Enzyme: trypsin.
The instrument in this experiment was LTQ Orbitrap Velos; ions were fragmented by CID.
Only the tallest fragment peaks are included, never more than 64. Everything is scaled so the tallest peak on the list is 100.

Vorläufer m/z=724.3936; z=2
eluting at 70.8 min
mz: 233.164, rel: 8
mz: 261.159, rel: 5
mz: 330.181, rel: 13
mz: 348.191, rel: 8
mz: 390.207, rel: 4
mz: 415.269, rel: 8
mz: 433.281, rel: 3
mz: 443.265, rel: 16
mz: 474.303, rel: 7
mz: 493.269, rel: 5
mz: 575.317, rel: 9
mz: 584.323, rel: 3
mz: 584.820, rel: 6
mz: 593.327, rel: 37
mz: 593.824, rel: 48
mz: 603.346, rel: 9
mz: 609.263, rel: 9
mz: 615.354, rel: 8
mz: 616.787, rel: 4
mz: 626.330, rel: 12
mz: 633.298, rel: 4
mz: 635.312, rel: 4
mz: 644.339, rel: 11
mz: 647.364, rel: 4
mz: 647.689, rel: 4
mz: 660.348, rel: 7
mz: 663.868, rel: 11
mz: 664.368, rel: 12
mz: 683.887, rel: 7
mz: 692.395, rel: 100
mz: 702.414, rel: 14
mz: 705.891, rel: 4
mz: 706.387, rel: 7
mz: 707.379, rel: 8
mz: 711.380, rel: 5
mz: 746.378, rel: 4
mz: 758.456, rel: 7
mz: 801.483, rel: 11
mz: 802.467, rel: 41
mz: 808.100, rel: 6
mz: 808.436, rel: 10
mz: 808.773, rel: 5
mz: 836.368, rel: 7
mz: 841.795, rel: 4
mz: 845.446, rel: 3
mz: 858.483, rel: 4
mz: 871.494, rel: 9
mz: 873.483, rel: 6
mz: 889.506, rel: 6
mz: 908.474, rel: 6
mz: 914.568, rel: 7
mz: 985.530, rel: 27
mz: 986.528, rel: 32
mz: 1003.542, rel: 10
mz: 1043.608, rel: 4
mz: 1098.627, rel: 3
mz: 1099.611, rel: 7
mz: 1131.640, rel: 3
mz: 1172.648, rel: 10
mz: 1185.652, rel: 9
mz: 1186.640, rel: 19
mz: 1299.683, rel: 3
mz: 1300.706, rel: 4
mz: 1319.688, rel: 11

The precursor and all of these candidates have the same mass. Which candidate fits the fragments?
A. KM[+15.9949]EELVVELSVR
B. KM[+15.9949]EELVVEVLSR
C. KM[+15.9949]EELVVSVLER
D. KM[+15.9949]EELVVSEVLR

Answer: B
Matched ions (b and y): 11 for A, 13 for B, 10 for C and 10 for D.

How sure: 99%
Fragment assignments: 474.303 = y4 | 584.820 = b10-H2O^2 | 593.824 = b10^2 | 603.346 = y5 | 660.348 = y11^2 | 692.395 = p-CH4SO^2 | 702.414 = y6 | 746.378 = b6 | 801.483 = y7 | 845.446 = b7 | 914.568 = y8 | 1043.608 = y9 | 1172.648 = y10 | 1186.640 = b10 | 1319.688 = y11